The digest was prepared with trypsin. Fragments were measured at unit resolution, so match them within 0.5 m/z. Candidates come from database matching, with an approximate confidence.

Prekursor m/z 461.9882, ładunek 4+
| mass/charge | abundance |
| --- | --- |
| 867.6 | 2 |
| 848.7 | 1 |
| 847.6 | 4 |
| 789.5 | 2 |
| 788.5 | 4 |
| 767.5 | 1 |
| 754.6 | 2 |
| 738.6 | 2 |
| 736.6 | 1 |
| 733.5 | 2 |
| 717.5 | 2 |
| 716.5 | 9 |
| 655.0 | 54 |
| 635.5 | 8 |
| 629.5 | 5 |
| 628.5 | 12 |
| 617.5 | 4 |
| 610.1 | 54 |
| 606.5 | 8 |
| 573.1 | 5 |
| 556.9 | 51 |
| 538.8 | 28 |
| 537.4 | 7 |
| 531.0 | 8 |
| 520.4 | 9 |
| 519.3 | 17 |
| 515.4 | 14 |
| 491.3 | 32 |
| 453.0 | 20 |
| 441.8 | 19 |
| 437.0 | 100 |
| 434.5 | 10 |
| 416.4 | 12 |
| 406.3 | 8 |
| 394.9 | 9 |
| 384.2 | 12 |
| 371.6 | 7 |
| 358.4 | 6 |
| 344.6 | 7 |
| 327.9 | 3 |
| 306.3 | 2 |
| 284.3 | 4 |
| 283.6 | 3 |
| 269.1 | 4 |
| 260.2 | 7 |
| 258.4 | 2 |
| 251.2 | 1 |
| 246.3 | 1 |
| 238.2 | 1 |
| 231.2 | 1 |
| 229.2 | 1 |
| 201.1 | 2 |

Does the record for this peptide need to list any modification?
Yes. Mods: a heavy SILAC label on R17.

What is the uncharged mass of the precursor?
In daltons, 1843.924, from (m/z − 1.00728) × 4.

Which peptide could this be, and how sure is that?
QGTHLPVMVDVTHSTGR(+10.01) 99%

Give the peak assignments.
284.3 (y5²⁺) | 384.2 (y7²⁺) | 441.8 (y8²⁺) | 491.3 (y9²⁺) | 556.9 (y10²⁺) | 655.0 (y12²⁺) | 437.0 (y12³⁺) | 573.1 (y16³⁺) | 537.4 (b5) | 406.3 (b4-H2O) | 519.3 (b5-H2O) | 716.5 (b7-NH3) | 531.0 (b10-H2O²⁺) | 717.5 (b7-NH3 M+1)